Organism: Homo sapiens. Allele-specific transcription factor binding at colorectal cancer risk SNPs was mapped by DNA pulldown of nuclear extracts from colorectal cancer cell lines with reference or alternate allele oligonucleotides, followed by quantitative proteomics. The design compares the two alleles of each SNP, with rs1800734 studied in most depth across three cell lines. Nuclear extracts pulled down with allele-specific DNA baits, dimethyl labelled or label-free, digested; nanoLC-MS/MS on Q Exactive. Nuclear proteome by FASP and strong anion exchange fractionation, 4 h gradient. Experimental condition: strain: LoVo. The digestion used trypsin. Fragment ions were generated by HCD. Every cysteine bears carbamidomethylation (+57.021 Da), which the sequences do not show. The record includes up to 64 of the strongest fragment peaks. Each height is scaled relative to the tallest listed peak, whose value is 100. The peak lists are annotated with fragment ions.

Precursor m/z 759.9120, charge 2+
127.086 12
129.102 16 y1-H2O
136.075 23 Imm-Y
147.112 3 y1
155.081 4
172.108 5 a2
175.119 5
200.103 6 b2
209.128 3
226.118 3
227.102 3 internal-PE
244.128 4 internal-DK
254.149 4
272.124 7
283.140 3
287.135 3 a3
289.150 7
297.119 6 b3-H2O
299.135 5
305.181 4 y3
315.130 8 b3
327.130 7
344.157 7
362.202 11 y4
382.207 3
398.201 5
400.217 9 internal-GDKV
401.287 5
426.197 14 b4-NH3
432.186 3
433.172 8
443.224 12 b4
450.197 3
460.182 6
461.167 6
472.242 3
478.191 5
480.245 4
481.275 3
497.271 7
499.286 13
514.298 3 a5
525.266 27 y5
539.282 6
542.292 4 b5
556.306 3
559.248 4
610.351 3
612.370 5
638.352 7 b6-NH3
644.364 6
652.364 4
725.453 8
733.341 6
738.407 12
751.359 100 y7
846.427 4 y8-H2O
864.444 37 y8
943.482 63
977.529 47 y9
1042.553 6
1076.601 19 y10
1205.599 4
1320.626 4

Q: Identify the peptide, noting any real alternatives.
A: (carb)-VGDKVLLPEYGGTK
Match probability: 0.99